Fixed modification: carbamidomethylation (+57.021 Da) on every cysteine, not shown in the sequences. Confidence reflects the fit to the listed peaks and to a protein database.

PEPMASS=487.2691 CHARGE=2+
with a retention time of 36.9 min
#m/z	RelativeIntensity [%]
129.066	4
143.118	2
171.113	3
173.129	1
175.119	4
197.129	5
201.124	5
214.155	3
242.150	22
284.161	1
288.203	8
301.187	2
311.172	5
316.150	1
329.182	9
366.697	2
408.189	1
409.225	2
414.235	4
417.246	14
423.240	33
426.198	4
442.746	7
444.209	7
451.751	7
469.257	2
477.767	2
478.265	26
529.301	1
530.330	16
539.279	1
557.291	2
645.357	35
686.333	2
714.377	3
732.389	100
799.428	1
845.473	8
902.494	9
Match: AGLSDLELR - near certain, 99%
Intensity explained: 96%
Bonds covered: 8 of 8
Order not fixed by the main ion series: none
Marked peaks: [(129.066, "b2"), (143.118, "int. GL-CO"), (171.113, "int. GL"), (173.129, "int. LS-CO"), (175.119, "y1"), (201.124, "int. LS"), (214.155, "a3"), (242.150, "b3"), (288.203, "y2"), (301.187, "a4"), (311.172, "b4-H2O"), (316.150, "int. LSD"), (329.182, "b4"), (366.697, "y6^2"), (414.235, "y7-H2O^2"), (417.246, "y3"), (423.240, "y7^2"), (426.198, "b5-H2O"), (442.746, "y8-H2O^2"), (444.209, "b5"), (451.751, "y8^2"), (478.265, "precursor-H2O^2"), (529.301, "a6"), (530.330, "y4"), (539.279, "b6-H2O"), (557.291, "b6"), (645.357, "y5"), (686.333, "b7"), (714.377, "y6-H2O"), (732.389, "y6"), (845.473, "y7"), (902.494, "y8")]

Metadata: Recorded for this sample: run type: standard. Method used for fragmentation: HCD. Source: synthetic peptides.